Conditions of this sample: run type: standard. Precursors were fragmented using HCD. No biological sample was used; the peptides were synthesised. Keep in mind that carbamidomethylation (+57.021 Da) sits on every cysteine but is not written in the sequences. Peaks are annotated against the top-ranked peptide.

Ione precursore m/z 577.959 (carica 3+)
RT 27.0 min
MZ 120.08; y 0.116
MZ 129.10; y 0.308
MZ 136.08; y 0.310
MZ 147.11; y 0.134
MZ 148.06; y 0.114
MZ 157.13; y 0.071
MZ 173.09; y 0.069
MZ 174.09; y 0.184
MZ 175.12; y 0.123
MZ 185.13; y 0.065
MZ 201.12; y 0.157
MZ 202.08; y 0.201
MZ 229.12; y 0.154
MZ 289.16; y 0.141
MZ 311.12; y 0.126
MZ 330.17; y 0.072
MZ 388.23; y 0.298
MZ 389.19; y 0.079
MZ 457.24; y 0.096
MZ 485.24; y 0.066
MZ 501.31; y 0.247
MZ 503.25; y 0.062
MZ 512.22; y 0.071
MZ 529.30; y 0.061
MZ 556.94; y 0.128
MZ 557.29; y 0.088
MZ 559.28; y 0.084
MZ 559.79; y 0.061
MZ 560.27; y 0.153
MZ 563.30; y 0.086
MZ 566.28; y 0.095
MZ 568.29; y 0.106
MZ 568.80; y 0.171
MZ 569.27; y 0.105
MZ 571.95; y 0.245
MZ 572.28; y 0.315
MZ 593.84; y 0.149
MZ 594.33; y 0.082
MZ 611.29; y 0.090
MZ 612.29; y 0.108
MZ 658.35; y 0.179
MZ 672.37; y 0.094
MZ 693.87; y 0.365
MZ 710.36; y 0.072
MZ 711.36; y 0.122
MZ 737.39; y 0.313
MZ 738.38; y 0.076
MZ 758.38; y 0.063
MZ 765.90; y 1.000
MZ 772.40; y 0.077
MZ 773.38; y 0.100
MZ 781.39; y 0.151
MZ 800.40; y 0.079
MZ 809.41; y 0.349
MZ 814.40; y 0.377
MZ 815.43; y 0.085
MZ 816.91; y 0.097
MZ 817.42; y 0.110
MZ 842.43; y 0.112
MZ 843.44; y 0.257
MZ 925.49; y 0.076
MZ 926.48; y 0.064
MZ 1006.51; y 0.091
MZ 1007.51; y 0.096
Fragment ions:
765.90: y15^2
693.87: y13^2
809.41: y16^2
572.28: parent-NH3^3
737.39: y14^2
388.23: y4
501.31: y5
571.95: parent-H2O^3
202.08: b2
174.09: a2
658.35: y12^2
593.84: y11^2
289.16: y3
175.12: y1
800.40: y16-H2O^2
157.13: internal-AI-CO
185.13: internal-AI
529.30: y10^2
Top candidate: NSGSAEERSEAIIVGGR (0.99)
Molecular formula: C69H118N24O28